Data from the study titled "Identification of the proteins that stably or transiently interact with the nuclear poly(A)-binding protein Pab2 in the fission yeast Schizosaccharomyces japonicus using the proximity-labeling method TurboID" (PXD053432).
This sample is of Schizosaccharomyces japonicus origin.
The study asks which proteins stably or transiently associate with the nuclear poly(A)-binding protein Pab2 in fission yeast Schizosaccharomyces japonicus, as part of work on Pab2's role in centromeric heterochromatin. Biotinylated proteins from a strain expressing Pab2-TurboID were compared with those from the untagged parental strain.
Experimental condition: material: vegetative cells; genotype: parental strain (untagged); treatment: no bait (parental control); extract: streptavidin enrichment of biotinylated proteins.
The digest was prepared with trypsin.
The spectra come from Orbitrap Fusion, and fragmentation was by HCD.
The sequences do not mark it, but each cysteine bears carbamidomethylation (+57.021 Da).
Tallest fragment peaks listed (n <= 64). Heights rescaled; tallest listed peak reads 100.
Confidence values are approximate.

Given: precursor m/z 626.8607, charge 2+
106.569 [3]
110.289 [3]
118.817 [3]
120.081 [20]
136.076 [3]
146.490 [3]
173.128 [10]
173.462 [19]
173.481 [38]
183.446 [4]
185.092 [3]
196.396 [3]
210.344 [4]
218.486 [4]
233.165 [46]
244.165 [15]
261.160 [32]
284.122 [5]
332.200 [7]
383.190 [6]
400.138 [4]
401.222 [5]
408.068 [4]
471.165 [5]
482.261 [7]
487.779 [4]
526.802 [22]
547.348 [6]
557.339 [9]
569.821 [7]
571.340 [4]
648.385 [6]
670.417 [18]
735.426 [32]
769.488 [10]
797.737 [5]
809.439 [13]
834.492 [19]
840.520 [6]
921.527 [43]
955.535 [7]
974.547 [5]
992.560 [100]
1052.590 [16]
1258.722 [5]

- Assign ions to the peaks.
  244.165: y(2)+, 571.340: y(5)+, 670.417: y(6)+, 769.488: y(7)+, 840.520: y(8)+, 955.535: y(9)+, 1052.590: y(10)+, 526.802: y(10)++, 173.128: a(2)+

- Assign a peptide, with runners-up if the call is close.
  {"SLPDAVVVLDPK": "99%"}

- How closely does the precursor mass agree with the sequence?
  The computed m/z is 626.8610; the error is therefore -0.5 ppm.

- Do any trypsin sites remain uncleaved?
  The peptide contains none.

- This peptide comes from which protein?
  40S ribosomal protein S3 (rps3, B6K7U2), residues 201 to 212.